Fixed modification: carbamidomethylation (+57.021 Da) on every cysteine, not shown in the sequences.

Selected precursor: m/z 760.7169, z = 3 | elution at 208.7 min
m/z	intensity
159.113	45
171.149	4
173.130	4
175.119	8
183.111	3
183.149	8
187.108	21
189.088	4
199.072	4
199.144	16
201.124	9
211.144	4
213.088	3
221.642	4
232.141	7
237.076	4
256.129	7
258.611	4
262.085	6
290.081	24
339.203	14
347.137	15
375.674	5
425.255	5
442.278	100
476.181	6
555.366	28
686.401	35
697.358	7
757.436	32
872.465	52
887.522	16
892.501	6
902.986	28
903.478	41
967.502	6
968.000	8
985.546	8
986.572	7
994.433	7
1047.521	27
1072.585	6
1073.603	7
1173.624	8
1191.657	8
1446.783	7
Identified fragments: none made
Best candidate: unknown

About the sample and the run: The sample: organism: Thalassiosira pseudonana; strain: CCMP1335; material: whole cells; treatment: zinc added (no cobalt); time: log phase; medium: EDTA-buffered trace metal seawater medium. Peptides were generated by digestion with trypsin. These spectra were measured on Q Exactive.